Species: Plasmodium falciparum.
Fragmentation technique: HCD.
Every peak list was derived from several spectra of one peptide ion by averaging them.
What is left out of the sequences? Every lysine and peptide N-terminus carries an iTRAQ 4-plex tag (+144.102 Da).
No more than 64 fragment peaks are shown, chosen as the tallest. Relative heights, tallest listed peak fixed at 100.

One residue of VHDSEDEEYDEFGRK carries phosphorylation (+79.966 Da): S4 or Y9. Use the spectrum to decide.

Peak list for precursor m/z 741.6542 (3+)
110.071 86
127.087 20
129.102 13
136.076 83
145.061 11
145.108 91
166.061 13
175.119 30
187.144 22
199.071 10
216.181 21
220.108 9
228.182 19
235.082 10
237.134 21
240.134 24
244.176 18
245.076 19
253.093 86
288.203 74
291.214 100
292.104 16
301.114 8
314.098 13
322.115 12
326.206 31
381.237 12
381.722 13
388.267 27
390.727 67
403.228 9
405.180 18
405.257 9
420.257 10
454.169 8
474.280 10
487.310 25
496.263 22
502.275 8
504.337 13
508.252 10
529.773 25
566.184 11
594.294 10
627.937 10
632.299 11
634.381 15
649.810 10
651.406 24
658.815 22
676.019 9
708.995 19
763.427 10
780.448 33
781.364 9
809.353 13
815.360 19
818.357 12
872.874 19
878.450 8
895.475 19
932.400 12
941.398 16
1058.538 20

The site of modification is S4; the peptide is VHDS[Phospho]EDEEYDEFGRK. Checked against y7++ at 529.773, y9++ at 658.815 and y7 at 1058.538: S4 fits, no fit for Y9.

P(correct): 0.99
Peak annotations:
mz,ion
291.214,y1
504.337,y3
651.406,y4
326.206,y4++
780.448,y5
390.727,y5++
895.475,y6
1058.538,y7
529.773,y7++
594.294,y8++
658.815,y9++
244.176,b1
381.237,b2
496.263,b3
454.169,b6++
487.310,y3-NH3
634.381,y4-NH3
763.427,y5-NH3
381.722,y5-H2O++
878.450,y6-NH3
649.810,y9-H2O++
815.360,y12-H3PO4++
872.874,y13-H3PO4++
941.398,y14-H3PO4++
809.353,b6-H3PO4
405.180,b6-H3PO4++
216.181,a1
708.995,prec-H3PO4+++
245.076,ED internal
253.093,HD internal
110.071,immonium H
136.076,immonium Y
145.108,cleaved tag